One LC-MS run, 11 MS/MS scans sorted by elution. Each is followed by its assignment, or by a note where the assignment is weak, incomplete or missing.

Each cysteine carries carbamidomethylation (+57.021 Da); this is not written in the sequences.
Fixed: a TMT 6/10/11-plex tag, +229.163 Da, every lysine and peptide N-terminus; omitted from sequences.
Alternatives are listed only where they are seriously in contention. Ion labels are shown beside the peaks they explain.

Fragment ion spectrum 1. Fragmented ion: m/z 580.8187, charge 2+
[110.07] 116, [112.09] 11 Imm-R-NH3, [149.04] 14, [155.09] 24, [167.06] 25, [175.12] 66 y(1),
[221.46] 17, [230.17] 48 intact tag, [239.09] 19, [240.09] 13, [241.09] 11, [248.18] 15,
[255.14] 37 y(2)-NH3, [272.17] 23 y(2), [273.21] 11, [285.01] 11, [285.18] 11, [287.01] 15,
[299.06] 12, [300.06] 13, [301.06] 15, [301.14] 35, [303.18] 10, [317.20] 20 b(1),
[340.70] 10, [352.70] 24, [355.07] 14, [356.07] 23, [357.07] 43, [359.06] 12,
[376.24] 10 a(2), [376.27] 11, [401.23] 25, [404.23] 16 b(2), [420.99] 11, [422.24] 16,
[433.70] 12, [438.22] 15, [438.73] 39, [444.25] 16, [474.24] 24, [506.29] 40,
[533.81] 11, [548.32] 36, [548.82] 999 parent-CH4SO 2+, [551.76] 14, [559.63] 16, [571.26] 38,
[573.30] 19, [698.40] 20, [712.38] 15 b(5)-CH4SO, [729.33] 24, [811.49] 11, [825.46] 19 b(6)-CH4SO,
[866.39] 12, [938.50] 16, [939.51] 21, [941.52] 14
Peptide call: SSPM[Oxidation]QIPR
Match probability: 45%

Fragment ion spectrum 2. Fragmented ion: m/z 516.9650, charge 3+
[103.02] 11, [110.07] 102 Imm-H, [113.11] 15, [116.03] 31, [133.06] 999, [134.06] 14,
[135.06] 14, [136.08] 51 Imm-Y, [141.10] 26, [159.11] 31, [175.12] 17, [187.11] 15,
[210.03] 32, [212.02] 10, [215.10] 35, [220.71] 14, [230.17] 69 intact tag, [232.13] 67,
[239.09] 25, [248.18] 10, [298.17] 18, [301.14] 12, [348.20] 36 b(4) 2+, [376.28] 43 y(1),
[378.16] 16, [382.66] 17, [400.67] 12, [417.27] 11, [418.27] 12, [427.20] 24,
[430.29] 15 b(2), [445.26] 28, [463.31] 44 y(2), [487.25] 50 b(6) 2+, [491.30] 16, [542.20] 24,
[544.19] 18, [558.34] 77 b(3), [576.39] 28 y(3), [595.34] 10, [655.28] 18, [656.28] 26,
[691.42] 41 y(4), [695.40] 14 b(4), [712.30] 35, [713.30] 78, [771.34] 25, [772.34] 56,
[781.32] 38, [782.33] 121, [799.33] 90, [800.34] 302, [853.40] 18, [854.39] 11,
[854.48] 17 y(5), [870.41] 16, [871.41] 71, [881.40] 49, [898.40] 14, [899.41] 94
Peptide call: SLQHYDISK
Match probability: 95%
Calculated monoisotopic mass: 1547.8713 Da
Bond coverage: 7 of 8
From protein: Glycolate oxidase iron-sulfur subunit (DQK91_10495, A0A6P1ZFR7)

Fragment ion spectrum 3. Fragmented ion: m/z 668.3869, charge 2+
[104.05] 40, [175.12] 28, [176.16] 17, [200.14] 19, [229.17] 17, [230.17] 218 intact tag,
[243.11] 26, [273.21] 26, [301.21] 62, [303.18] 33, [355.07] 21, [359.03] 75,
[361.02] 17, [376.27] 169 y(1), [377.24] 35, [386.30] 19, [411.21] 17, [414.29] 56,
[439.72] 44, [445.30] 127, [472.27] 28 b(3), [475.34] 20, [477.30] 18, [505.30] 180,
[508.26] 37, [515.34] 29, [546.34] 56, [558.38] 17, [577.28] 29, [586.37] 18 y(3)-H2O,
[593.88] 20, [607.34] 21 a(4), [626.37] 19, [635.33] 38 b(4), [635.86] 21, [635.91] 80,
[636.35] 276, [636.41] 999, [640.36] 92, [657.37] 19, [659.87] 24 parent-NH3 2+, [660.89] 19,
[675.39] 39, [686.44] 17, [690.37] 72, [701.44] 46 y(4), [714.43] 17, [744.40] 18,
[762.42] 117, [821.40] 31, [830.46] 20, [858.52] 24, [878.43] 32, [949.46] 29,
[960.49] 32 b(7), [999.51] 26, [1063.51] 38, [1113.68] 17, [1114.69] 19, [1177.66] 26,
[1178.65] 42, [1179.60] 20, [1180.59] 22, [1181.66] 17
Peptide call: GANYPLDK
Match probability: 30%

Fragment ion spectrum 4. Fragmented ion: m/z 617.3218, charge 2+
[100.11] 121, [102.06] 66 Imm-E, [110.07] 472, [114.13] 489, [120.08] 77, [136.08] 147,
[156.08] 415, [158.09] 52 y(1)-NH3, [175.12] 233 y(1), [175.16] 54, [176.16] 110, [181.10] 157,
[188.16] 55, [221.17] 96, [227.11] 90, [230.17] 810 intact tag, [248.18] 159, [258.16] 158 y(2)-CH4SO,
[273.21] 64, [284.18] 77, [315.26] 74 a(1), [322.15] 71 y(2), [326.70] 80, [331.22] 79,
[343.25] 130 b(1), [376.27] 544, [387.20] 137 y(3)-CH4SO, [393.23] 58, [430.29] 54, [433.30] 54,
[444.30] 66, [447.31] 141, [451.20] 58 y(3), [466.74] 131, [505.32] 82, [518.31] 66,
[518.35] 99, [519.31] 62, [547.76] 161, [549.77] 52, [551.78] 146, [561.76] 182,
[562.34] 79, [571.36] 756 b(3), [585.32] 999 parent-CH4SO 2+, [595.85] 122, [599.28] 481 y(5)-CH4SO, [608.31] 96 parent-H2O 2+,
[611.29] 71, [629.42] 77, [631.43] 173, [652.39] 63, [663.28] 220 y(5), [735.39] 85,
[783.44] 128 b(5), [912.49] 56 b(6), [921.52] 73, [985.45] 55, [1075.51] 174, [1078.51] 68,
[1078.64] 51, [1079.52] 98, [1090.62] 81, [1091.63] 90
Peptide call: ILDPDEM[Oxidation]R
Match probability: 99%
Calculated monoisotopic mass: 1232.6274 Da
Bond coverage: 5 of 7
From protein: Adenylyl-sulfate reductase subunit beta (aprB, A0A6P1ZM66)

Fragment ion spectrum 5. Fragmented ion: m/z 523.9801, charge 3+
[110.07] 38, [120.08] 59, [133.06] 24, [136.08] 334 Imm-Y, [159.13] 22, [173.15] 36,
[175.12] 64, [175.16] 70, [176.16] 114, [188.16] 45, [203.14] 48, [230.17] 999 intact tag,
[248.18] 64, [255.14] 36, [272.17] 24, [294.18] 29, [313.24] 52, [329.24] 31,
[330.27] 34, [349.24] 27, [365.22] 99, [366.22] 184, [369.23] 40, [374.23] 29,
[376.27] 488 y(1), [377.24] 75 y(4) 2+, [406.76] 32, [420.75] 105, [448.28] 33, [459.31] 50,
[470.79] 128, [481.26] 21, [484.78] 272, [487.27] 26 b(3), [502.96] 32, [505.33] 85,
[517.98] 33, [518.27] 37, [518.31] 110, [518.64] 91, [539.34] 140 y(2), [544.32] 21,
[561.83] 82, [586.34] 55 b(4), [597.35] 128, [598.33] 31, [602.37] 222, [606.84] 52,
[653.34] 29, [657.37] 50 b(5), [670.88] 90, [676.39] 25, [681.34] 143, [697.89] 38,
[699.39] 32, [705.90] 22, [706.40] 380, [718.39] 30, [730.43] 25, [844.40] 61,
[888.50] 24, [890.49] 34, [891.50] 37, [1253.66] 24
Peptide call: EAGVATGTIYK isolated at M+2
Match probability: 98%
Calculated monoisotopic mass: 1566.9023 Da
Bond coverage: 6 of 10

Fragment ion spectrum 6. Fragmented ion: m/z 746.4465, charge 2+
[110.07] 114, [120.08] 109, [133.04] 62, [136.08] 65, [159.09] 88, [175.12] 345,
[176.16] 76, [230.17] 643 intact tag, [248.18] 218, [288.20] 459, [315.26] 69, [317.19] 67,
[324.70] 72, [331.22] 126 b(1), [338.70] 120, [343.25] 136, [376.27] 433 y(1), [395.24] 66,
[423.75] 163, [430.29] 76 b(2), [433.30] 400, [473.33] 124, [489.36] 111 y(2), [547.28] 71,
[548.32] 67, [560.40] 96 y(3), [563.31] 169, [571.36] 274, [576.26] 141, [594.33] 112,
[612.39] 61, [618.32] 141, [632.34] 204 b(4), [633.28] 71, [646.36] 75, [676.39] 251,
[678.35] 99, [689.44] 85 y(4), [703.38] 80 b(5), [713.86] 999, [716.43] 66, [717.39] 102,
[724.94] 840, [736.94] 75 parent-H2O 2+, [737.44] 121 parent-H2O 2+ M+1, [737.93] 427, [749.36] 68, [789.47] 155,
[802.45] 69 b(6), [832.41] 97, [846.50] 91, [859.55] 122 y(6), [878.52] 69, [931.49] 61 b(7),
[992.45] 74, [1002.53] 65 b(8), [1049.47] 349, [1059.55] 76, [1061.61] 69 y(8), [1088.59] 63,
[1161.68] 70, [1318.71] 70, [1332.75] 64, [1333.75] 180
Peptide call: TVSDAVEALK isolated at M+1
Match probability: 99%
Calculated monoisotopic mass: 1489.8758 Da
Bond coverage: 8 of 9
From protein: Xanthine dehydrogenase family protein subunit M (DQK91_14280, A0A6P1ZIL5)

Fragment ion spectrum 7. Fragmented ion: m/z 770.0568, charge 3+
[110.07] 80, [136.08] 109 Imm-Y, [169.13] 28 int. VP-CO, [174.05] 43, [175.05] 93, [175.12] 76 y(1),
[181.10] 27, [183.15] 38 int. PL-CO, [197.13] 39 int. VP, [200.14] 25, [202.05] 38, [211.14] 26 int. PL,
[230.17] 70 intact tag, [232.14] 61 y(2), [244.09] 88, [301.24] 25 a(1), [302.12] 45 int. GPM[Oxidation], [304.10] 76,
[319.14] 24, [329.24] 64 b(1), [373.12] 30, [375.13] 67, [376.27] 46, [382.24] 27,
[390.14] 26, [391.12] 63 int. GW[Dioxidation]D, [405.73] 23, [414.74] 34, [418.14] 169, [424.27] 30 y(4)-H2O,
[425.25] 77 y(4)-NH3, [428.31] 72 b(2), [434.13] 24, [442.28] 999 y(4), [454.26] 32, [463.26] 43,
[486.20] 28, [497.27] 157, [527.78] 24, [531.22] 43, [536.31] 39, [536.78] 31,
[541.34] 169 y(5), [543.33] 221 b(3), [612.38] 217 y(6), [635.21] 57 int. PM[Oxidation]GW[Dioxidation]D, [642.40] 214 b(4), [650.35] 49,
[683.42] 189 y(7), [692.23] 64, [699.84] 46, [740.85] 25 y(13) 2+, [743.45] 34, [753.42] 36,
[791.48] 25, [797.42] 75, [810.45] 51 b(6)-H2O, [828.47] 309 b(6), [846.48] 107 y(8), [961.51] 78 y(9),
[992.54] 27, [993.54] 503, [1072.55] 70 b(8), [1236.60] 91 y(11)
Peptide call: VVDVEGPM[Oxidation]GW[Dioxidation]DYAAVPLGR
Match probability: 90%
Calculated monoisotopic mass: 2307.1408 Da
Bond coverage: 14 of 18
From protein: Bacteriocin (DQK91_03030, A0A6P1ZMJ8)

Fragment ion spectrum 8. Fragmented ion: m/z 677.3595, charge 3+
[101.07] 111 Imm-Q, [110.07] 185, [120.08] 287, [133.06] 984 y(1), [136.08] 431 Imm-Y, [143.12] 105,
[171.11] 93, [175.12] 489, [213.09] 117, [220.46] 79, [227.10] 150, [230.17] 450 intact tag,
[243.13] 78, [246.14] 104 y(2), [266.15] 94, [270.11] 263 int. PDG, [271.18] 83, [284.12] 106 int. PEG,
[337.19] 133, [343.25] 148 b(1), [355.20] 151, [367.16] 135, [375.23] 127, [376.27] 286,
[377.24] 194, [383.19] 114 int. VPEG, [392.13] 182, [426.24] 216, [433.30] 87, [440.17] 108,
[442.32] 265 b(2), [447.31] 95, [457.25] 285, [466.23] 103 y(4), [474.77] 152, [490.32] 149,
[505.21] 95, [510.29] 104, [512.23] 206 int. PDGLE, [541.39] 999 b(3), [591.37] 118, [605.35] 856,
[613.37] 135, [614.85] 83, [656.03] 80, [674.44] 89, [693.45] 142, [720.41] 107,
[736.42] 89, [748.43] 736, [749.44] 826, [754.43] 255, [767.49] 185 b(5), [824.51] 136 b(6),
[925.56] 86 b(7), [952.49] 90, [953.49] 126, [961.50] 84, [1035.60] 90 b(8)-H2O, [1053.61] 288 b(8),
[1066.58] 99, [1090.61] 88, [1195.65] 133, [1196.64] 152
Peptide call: LVVPEGTQPDGLEYGLN
Match probability: 99%
Calculated monoisotopic mass: 2029.0571 Da
Bond coverage: 10 of 16
From protein: Bacteriocin (DQK91_03030, A0A6P1ZMJ8)

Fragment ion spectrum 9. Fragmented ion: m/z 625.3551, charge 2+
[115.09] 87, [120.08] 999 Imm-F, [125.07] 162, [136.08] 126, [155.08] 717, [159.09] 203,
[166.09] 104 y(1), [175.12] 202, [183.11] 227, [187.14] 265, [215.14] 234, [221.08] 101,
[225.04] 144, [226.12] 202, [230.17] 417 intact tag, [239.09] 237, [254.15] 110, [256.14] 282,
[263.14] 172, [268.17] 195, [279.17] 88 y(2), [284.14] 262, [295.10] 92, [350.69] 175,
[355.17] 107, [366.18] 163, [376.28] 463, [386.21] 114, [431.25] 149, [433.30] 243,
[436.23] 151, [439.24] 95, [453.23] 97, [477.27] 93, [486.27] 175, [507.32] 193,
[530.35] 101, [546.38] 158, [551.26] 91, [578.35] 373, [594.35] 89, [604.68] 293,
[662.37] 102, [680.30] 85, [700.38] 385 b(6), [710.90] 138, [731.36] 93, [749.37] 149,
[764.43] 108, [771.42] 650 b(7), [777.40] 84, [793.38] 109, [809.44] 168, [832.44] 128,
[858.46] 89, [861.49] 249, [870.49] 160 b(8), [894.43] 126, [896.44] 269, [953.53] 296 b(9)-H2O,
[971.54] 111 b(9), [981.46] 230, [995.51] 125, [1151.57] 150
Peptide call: DLAGGGAVTIF
Match probability: 99%
Calculated monoisotopic mass: 1248.6917 Da
Bond coverage: 5 of 10
From protein: HAMP domain-containing protein (E8L03_19785, A0ABX6NLB8)

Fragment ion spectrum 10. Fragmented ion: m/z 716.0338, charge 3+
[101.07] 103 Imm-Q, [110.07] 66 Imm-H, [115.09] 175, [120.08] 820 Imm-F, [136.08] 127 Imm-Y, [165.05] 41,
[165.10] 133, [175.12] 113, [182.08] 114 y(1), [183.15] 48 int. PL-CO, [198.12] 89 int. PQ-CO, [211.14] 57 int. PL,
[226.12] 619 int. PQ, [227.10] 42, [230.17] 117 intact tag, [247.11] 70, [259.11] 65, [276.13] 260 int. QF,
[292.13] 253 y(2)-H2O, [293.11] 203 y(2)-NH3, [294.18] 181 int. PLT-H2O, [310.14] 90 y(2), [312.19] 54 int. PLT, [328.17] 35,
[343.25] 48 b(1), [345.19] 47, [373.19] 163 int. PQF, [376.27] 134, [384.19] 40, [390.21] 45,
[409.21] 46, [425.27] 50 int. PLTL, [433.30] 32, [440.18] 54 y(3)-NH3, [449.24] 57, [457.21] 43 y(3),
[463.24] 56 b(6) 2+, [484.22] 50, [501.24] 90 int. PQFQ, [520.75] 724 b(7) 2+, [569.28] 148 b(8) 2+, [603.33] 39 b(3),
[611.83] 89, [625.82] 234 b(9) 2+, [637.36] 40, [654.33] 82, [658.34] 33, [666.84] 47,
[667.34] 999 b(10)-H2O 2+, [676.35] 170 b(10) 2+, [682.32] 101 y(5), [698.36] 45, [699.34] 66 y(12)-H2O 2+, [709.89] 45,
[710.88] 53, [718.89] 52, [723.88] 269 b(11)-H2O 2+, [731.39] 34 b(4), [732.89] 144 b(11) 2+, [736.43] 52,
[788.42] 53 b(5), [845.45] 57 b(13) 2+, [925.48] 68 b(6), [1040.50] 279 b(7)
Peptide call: IMEQGHDPLTLPQFQY
Match probability: 99%
Calculated monoisotopic mass: 2145.0768 Da
Bond coverage: 13 of 15
From protein: MBL fold metallo-hydrolase (DQK91_08175, A0A6P1ZHB3)

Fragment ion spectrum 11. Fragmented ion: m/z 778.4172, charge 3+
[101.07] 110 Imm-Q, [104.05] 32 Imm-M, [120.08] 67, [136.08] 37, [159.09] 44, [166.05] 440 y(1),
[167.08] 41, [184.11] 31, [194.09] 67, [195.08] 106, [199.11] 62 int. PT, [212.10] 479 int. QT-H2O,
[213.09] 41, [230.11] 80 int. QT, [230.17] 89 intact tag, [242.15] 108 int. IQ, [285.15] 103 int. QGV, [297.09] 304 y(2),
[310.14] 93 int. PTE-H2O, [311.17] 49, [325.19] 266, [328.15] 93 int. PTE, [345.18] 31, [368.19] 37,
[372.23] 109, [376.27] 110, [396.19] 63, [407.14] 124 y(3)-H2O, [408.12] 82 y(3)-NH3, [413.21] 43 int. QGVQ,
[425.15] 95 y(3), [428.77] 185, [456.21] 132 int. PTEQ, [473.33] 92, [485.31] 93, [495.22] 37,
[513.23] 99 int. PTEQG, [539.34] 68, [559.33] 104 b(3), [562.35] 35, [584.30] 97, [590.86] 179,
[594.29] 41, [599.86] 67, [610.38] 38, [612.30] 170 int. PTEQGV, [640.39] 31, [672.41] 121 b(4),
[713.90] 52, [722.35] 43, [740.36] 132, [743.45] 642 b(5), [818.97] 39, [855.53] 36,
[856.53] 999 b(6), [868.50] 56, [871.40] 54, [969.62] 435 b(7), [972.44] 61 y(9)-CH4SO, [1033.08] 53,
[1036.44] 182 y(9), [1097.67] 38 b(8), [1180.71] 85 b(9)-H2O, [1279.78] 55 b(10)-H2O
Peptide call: LTDLALIQTVPTEQGVQMM[Oxidation]
Match probability: 95%
Calculated monoisotopic mass: 2332.2221 Da
Bond coverage: 10 of 18
From protein: Uncharacterized protein (DQK91_02230, A0A6P1ZN31)

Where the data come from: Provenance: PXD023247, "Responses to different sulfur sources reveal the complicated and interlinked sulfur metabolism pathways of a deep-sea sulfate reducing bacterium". The sample comes from Oceanidesulfovibrio marinus. Recorded for this sample: run type: fraction series; strain: CS1; material: cells. Cleavage enzyme: trypsin. Mass spectrometer Q Exactive Plus, fragmentation HCD.